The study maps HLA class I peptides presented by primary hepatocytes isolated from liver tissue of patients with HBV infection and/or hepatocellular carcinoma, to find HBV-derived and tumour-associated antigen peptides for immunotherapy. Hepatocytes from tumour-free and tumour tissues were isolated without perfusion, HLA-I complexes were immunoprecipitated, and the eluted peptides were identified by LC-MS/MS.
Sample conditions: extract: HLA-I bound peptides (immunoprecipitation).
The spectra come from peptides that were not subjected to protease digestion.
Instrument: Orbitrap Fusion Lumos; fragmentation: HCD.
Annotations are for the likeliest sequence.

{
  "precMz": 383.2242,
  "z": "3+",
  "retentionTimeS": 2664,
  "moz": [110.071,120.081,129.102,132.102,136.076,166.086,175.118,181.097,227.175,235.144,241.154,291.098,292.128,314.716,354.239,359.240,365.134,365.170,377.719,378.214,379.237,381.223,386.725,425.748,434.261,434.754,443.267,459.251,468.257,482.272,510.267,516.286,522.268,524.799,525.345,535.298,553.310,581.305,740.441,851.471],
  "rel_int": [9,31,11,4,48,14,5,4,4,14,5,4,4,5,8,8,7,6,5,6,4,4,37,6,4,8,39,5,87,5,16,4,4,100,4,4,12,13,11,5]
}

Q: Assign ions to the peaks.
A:
132.10 y1 +L
359.24 y3 +AR
314.72 y5++ +RL
379.24 y6++ +E
443.27 y7++ +Q
524.80 y8++ +Y
740.44 y6-NH3
434.26 y7-H2O++
434.75 y7-NH3++
516.29 y8-NH3++
235.14 a2
292.13 YQ internal
136.08 imm. Y

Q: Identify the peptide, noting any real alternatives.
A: VYQERLARL
P(correct): 0.99
Alternatives: none

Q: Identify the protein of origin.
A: Liprin-beta-1 (PPFIBP1, Q86W92), residues 101 to 109.